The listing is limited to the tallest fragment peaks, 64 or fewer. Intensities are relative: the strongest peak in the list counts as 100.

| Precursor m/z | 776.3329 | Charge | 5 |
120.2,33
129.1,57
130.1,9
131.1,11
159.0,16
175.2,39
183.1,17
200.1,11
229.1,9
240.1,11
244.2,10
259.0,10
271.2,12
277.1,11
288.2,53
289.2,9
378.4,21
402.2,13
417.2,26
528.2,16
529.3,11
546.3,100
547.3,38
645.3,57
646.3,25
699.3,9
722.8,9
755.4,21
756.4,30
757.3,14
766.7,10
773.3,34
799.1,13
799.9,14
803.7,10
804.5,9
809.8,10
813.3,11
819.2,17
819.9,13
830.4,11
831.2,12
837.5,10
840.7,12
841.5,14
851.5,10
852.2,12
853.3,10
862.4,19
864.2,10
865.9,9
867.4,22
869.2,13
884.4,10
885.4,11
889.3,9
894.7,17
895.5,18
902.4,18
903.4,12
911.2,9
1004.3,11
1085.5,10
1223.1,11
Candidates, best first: {"SAKDS(+79.97)DDEEEVVHVDRDHFM(+15.99)DEFFEQVEEIR": 0.95}
PTMs: phosphorylation on S5 and oxidation on M20 | Molecular formula: C161H238N43O65PS | Calculated mass: 3876.6098 Da | Mass error: +4.7 ppm | Bond coverage: 10 of 30 | Taxon: Mus musculus | Neutral mass: 3876.628 Da | Order taken from the database: S1-A2, K3-D4, S5-D7, E8-F24
Assigned peaks: 120.2 [imm F]; 131.1 [a2]; 159.0 [b2]; 175.2 [y1]; 288.2 [y2]; 402.2 [b4]; 417.2 [y3]; 528.2 [y4-H2O]; 546.3 [y4]; 547.3 [y4+i]; 645.3 [y5]; 646.3 [y5+i]; 755.4 [y6-H2O]; 756.4 [y6-NH3]; 757.3 [y6-NH3+i]; 773.3 [y6]; 799.1 [b7]; 884.4 [y7-H2O]; 885.4 [y7-NH3]; 902.4 [y7]; 903.4 [y7+i]

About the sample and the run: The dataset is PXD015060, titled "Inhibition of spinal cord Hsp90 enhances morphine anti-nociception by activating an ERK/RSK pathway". The analysed material came from Mus musculus. Experimental condition: material: spinal cord lysate; extract: SDS-PAGE gel slice, in-gel trypsin digest. Instrument of acquisition: Orbitrap Fusion Lumos. Low-resolution MS/MS; allow 0.5 m/z on fragment masses.